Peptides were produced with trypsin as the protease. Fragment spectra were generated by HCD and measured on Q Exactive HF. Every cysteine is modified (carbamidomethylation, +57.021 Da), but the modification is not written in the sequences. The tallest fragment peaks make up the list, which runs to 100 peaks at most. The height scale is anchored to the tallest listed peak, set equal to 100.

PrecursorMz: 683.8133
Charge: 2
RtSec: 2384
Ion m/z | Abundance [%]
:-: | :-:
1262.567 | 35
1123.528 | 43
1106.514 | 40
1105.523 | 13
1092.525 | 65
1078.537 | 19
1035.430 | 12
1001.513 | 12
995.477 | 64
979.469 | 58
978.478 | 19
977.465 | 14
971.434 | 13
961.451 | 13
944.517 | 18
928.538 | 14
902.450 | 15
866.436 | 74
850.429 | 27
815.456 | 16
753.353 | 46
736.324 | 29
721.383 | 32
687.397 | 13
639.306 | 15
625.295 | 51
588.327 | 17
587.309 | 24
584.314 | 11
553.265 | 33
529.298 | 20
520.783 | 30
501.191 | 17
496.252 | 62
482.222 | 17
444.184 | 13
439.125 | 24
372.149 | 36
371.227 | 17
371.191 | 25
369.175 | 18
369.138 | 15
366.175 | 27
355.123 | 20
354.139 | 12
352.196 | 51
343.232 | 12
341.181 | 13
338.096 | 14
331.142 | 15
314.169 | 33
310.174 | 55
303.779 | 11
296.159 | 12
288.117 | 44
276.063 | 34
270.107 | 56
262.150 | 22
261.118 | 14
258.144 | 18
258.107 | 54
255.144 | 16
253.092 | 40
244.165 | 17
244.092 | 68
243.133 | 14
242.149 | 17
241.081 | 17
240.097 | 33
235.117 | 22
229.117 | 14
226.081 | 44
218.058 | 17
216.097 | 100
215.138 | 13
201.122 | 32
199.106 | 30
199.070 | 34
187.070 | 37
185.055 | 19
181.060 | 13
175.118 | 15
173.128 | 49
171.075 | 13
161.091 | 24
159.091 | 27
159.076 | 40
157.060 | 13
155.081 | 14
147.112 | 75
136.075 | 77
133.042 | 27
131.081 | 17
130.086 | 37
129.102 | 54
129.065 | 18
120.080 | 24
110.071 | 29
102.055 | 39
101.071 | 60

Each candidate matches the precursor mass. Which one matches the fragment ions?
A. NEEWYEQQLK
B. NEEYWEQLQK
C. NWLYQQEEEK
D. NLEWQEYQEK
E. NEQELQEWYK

Option E. The counts of b and y ions that match are 3 for A, 3 for B, 1 for C, 1 for D and 11 for E.

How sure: confident
Peak identities: {"Q immonium": 101.071, "E immonium": 102.055, "y1-H2O": 129.102, "y1-NH3": 130.086, "Y immonium": 136.075, "y1": 147.112, "W immonium": 159.091, "a2": 216.097, "b2-H2O": 226.081, "b2": 244.092, "y2": 310.174, "b3-H2O": 354.139, "b3-NH3": 355.123, "internal QEL": 371.191, "b3": 372.149, "internal QEW": 444.184, "y3": 496.252, "b4": 501.191, "y8-H2O++": 553.265, "y4": 625.295, "y5-NH3": 736.324, "y5": 753.353, "y6": 866.436, "y7-H2O": 977.465, "y7": 995.477, "y8-H2O": 1105.523, "y8-NH3": 1106.514, "y8": 1123.528}